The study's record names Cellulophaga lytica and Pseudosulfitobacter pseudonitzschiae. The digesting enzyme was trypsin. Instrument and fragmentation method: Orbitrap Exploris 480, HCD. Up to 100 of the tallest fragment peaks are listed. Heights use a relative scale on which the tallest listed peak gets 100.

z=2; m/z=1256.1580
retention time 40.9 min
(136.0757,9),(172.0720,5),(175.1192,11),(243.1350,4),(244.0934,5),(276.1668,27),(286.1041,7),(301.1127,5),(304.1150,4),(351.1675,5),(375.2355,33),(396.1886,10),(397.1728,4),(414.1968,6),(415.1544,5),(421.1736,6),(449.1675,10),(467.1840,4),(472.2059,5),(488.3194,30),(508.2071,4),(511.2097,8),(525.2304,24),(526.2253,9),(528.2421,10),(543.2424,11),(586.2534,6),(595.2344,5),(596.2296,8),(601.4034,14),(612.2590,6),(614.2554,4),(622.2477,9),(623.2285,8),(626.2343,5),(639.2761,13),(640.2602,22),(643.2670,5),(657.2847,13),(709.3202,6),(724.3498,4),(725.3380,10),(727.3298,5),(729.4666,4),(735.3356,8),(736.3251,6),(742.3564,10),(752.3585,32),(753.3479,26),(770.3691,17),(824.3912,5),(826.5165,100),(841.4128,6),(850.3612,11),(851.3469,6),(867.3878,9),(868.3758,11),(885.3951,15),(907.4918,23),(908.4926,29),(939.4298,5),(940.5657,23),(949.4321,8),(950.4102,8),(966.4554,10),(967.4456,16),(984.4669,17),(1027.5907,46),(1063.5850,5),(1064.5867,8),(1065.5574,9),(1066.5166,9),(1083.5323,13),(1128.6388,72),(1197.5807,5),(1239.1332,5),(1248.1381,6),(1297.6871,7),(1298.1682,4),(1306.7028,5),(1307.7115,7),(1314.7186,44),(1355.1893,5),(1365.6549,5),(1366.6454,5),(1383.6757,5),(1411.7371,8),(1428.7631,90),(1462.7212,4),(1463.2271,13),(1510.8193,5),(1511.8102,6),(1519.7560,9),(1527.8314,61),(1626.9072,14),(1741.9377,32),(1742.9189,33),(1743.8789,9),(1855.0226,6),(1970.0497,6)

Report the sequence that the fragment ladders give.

The precursor, m/z 1256.1580 with charge state 2+, has neutral mass 2510.301 Da.

y series, read from the C-terminus, starting from water plus a proton (19.018):
y1 175.1192: +156.1014 = R
y2 276.1668: +101.0476 = T
y3 375.2355: +99.0687 = V
y4 488.3194: +113.0839 = L/I
y5 601.4034: +113.0840 = L/I
y6 729.4666: +128.0632 = Q
y7 826.5165: +97.0499 = P
y8 940.5657: +114.0492 = N
y9 1027.5907: +87.0250 = S
y10 1128.6388: +101.0481 = T
y11 1314.7186: +186.0798 = W
y12 1428.7631: +114.0445 = N
y13 1527.8314: +99.0683 = V
y14 1626.9072: +99.0758 = V
y15 1741.9377: +115.0305 = D
y16 1855.0226: +113.0849 = L/I
The whole peptide (MH+) lies 656.29 above the last y ion, matching an open gap

b ladder (N-terminus first), start = proton (1.007):
b2 243.1350: +242.1277 = a gap that could be E + L/I, or K + N
b4 414.1968: +171.0618 = a gap that could be G + N
b5 543.2424: +129.0456 = E
b6 657.2847: +114.0423 = N
b7 770.3691: +113.0844 = L/I
b8 885.3951: +115.0260 = D
b9 984.4669: +99.0718 = V
b10 1083.5323: +99.0654 = V
b11 1197.5807: +114.0484 = N

From these steps alone: [242.1277 Da][171.0618 Da]ENLDVVNWTSNPQLLVTR. Each L may be isoleucine.

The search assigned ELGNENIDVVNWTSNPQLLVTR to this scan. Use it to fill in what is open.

242.1277 = EL (calculated 242.127)
171.0618 = GN (calculated 171.064)
Peptide mass: 2510.277 Da (calculated).

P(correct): 90%
Marked peaks: 172.07 (int GN) | 175.12 (y1) | 243.14 (b2) | 244.09 (int NE) | 276.17 (y2) | 301.11 (int GNE) | 375.24 (y3) | 396.19 (b4-H2O) | 397.17 (b4-NH3) | 414.20 (b4) | 472.21 (int ENID) | 488.32 (y4) | 525.23 (b5-H2O) | 543.24 (b5) | 601.40 (y5) | 639.28 (b6-H2O) | 640.26 (b6-NH3) | 657.28 (b6) | 729.47 (y6) | 752.36 (b7-H2O) | 753.35 (b7-NH3) | 770.37 (b7) | 826.52 (y7) | 867.39 (b8-H2O) | 868.38 (b8-NH3) | 885.40 (b8) | 940.57 (y8) | 966.46 (b9-H2O) | 967.45 (b9-NH3) | 984.47 (b9) | 1027.59 (y9) | 1066.52 (b10-NH3) | 1083.53 (b10) | 1128.64 (y10) | 1197.58 (b11) | 1297.69 (y11-NH3) | 1314.72 (y11) | 1365.65 (b12-H2O) | 1411.74 (y12-NH3) | 1428.76 (y12) | 1527.83 (y13) | 1626.91 (y14) | 1741.94 (y15) | 1855.02 (y16)